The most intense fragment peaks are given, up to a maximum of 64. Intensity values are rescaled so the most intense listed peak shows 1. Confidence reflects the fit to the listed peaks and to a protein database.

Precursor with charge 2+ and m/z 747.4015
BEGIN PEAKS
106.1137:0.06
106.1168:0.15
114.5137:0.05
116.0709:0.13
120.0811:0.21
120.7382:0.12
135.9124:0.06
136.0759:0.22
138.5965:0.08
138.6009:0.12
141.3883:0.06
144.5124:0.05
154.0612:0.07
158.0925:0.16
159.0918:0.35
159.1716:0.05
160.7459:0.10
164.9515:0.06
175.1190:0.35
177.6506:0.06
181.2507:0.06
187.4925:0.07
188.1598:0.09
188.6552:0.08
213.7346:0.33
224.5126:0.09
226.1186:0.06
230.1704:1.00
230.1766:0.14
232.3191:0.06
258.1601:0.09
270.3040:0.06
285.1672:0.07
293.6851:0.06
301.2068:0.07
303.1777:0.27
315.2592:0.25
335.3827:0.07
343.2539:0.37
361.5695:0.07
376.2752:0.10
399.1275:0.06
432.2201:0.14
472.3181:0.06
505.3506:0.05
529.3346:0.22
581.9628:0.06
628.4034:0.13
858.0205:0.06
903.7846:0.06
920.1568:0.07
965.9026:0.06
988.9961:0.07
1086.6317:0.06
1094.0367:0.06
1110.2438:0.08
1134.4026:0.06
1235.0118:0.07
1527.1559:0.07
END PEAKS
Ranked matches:
1. (tmt)-LWVVGYDEQR (secure, 99%)
Modifications: a TMT 6/10/11-plex tag on the N-terminus
Chemical formula: C66[13C]4H105N16[15N]O19
Calculated mass: 1492.7877 Da
Precursor mass error: +0.5 ppm
Explained intensity: 47%
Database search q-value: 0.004
From protein: Ubiquitin-like-conjugating enzyme ATG3 (Atg3, Q9VVS6)
Observed mass: 1492.788 Da
Order not fixed by the main ion series: V4-D7
Peak assignments:
y(1): 175.12
y(2): 303.18
y(3): 432.22
b(1): 343.25
b(2): 529.33
b(3): 628.40
y(1)-NH3: 158.09
y(2)-H2O: 285.17
a(1): 315.26
imm(Y): 136.08
imm(W): 159.09
intact tag: 230.17

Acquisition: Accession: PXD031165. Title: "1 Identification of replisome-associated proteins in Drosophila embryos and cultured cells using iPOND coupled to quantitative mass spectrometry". The sample analysed here came from Drosophila melanogaster. The sample: material: whole embryos; time: 3-5 h after egg laying (post-MZT); extract: iPOND streptavidin pull-down of EdU-labelled nascent chromatin; multiplexed conditions: EdU pulse and thymidine chase replicates. Digested with trypsin. Method used for fragmentation: HCD.